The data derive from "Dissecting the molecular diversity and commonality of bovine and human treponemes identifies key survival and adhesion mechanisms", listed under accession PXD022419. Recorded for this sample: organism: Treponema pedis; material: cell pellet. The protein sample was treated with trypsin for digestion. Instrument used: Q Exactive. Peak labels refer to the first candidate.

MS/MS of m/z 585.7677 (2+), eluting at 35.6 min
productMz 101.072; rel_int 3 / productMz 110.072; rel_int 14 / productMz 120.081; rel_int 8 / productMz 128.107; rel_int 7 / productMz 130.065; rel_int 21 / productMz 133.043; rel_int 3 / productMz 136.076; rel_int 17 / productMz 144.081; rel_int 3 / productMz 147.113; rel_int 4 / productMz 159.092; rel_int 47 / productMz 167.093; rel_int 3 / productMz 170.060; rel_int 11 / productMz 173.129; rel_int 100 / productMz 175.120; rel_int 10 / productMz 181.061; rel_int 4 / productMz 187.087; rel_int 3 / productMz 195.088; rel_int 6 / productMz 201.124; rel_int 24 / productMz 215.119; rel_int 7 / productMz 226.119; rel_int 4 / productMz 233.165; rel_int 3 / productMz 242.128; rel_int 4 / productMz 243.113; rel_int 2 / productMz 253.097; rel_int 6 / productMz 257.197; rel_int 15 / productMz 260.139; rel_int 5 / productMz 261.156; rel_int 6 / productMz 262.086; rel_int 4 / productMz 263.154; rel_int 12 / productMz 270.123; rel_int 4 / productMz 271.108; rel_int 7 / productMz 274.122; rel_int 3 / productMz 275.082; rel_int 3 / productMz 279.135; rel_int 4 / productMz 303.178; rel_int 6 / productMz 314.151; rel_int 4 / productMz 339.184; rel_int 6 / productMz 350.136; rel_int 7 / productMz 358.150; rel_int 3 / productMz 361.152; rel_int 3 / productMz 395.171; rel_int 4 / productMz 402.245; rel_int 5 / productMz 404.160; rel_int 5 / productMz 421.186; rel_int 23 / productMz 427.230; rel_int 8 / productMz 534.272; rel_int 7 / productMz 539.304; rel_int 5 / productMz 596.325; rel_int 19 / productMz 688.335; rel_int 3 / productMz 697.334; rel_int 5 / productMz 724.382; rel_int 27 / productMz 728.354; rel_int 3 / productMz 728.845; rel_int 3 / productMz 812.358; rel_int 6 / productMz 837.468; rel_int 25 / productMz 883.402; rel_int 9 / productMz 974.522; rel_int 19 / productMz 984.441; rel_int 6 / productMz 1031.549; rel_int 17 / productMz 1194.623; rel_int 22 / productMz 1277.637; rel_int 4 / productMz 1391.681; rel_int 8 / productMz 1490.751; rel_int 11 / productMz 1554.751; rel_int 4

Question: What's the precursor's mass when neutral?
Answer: In daltons, 1169.521, from (m/z − 1.00728) × 2.

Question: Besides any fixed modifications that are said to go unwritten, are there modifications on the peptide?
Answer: Yes, list carbamidomethylation on C7.

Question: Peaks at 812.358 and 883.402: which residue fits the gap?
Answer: The separation is 71.044, consistent with alanine (A) at residue mass 71.037.

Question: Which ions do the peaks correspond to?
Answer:
ion	m/z
y1	147.113
y2	261.156
y3	421.186
y4	534.272
y5	697.334
y6	812.358
y7	883.402
y8	984.441
y3-NH3	404.160
b2-H2O	270.123
a2	260.139
int(ADY)	350.136
immonium C(cam)	133.043
immonium Y	136.076
immonium W	159.092

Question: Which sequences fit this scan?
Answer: WTADYIC(cam)NK 99%
Another precursor seems to contribute: SIVNM(ox)YGHLQGHVQR, 3+, precursor 585.63. Ions: y1 175.120, b2 201.124, y2 303.178, y3 402.245, y4 539.304, y5 596.325, y6 724.382, y7 837.468, y8 974.522, y9 1031.549, y13 1554.751